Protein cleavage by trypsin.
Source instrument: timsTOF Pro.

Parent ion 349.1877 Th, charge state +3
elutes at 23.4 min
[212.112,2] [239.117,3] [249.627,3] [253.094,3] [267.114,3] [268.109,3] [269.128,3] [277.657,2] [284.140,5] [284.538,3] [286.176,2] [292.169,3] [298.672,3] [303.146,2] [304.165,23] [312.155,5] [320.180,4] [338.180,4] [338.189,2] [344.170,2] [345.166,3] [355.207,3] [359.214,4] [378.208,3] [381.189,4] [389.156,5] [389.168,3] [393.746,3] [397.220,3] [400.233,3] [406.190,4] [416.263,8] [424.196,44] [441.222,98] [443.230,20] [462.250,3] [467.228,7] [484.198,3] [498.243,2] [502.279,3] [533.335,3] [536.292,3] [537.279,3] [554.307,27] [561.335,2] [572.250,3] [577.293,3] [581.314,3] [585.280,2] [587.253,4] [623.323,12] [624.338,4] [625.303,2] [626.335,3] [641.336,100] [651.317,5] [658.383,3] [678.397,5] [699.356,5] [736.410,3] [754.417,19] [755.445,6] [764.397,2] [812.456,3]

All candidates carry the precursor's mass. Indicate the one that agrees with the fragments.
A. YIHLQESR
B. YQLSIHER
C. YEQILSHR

Answer: B
The matched b and y ions number 0 for A, 6 for B and 0 for C.

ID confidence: very high
Assignments:
| m/z | ion |
|---|---|
| 212.112 | y3-H2O++ |
| 277.657 | y4++ |
| 304.165 | y2 |
| 424.196 | y3-NH3 |
| 441.222 | y3 |
| 467.228 | int(SIHE) |
| 536.292 | y4-H2O |
| 537.279 | y4-NH3 |
| 554.307 | y4 |
| 623.323 | y5-H2O |
| 641.336 | y5 |
| 736.410 | y6-H2O |
| 754.417 | y6 |